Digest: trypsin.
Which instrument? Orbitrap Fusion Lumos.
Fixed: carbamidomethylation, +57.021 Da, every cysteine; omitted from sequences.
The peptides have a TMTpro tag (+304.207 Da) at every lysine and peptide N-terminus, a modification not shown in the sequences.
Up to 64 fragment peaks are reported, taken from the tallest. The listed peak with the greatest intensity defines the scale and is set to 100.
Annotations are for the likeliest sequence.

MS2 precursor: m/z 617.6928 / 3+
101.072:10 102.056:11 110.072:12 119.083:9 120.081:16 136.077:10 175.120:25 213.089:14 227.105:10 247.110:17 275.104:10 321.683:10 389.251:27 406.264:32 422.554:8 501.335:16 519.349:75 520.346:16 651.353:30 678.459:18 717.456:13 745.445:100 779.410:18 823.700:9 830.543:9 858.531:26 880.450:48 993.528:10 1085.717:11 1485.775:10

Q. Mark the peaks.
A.
  175.120 y1 +R
  389.251 y3 +LT
  651.353 y5 +FD
  779.410 y6 +Q
  880.450 y7 +T
  993.528 y8 +I
  406.264 b1 +T
  519.349 b2 +L
  745.445 b4 +PE
  858.531 b5 +L
  501.335 b2-H2O
  227.105 internal PE
  101.072 imm(Q)
  102.056 imm(E)
  120.081 imm(F)

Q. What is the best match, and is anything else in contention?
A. TLPELITQFDLTR
Probability correct: 99%

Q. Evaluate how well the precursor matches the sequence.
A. The theoretical value, m/z 617.6897, yields a relative error of +4.9 ppm.

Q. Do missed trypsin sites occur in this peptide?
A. No site was missed.